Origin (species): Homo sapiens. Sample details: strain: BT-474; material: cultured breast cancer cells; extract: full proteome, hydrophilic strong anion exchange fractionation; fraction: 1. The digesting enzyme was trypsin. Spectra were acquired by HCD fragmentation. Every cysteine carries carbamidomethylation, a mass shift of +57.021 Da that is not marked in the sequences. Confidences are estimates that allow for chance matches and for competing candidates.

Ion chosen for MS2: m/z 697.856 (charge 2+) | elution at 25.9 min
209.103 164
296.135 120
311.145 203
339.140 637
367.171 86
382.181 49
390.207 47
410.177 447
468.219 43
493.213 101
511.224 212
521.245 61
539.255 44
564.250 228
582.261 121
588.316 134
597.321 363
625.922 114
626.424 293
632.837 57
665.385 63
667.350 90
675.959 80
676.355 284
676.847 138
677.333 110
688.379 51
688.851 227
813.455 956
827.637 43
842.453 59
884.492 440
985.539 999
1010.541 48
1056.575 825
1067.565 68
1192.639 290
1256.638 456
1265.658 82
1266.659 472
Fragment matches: 390.207 = y4+ | 813.455 = y8+ | 884.492 = y9+ | 985.539 = y10+ | 1056.575 = y11+ | 597.321 = y12++ | 632.837 = y13++ | 339.140 = b3+ | 410.177 = b4+ | 511.224 = b5+ | 582.261 = b6+ | 588.316 = y12-H2O++ | 493.213 = b5-H2O+ | 564.250 = b6-H2O+ | 311.145 = a3+ | 382.181 = a4+ | 688.851 = prec-H2O++ | 209.103 = internal AH
Putative peptide: [Carbamyl]-SAHATAPVNIAGSR (very high)
Mods: carbamylation on the N-terminus | Intensity explained: 67% | Species: Homo sapiens | Measured neutral mass: 1393.697 Da | Order not fixed by the main ion series: P7-I10, A11-R14